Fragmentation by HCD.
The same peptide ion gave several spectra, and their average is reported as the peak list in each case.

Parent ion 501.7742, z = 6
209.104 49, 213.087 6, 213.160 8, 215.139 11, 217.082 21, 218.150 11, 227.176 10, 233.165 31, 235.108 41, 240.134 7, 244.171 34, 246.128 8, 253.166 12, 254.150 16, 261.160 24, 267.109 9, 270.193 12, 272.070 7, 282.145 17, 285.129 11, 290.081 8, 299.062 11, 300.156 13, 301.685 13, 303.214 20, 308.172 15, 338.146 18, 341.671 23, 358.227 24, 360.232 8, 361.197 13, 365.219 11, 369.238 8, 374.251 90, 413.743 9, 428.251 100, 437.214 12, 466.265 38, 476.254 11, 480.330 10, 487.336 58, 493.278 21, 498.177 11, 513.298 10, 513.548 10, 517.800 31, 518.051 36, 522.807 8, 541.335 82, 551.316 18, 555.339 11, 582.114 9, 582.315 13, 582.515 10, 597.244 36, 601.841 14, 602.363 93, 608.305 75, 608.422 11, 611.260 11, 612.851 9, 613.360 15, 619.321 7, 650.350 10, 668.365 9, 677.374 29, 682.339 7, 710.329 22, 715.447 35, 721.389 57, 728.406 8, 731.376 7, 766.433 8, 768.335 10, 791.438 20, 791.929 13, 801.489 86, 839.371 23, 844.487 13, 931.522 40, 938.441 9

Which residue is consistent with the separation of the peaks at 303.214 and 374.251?
The gap is 71.037, which matches alanine (A), residue mass 71.037.

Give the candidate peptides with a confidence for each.
1. VAHEC[Carbamidomethyl]ILDIRPLKEETGISELDIAKR, 0.99

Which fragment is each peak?
internal DIAK (428.251), y5 (602.363), y3 (374.251), y4 (487.336), y8 (931.522), y8(2+) (466.265), b5 (597.244), y6 (715.447), y4(2+) (244.171), y6(2+) (358.227), b6 (710.329), y2 (303.214), internal AHE (338.146), y10(2+) (551.316), b3 (308.172), y11(2+) (601.841), y7 (844.487), y5(2+) (301.685), internal DIA (300.156), b4 (437.214), internal AHEC[Carbamidomethyl] (498.177), internal IRPL (480.330), y7-18(2+) (413.743), b8 (938.441), y19(3+) (728.406), y9(2+) (522.807), a6 (682.339)

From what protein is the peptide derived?
Glycine dehydrogenase (decarboxylating) (gcvP, P33195), residues 811 to 836.

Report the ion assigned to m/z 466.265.
m/z 466.265 is due to y8(2+), that is, the last 8 residues (SELDIAKR), charge 2+.

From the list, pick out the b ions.
b3, b4, b5, b6 and b8.